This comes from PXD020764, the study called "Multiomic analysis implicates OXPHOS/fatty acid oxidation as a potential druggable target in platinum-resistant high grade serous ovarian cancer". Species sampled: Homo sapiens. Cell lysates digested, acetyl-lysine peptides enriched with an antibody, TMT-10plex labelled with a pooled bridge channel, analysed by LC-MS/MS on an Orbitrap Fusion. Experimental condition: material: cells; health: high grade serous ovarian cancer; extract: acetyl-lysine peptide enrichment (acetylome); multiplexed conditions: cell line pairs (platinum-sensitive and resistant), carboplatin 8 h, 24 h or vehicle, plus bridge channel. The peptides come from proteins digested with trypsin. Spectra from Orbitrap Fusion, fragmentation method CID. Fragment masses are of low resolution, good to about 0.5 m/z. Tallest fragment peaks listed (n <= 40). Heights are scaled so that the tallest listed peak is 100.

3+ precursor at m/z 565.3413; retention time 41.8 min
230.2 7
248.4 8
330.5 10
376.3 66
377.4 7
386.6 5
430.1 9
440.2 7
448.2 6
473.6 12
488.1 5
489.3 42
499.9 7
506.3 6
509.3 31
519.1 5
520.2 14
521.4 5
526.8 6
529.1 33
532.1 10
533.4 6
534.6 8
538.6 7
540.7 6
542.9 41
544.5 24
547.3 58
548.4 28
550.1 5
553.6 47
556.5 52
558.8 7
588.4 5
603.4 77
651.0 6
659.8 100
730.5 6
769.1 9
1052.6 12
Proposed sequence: [+229.1629]-STAVTTSSAK[+42.0106]IK[+229.1629]
Reliability: 0.95
Modified residues: a TMT 6/10/11-plex tag on the N-terminus, acetylation on K10 and a TMT 6/10/11-plex tag on K12; Formula: C68[13C]8H134N16[15N]2O24; Error: -0.4 ppm; From protein: RNA-binding protein Raly (RALY, Q9UKM9); Order not fixed by the main ion series: S1-V4, T5-S8, K10-I11
What each peak is: y3^2+ (330.5), y1 (376.3), y1 iso1 (377.4), b7-H2O^2+ (430.1), y2 or b3 (489.3), b9-H2O^2+ (509.3), y8^2+ (553.6), b4 (588.4), y9^2+ or b10^2+ (603.4), b11-H2O^2+ (651.0), b11^2+ (659.8), y4 (730.5)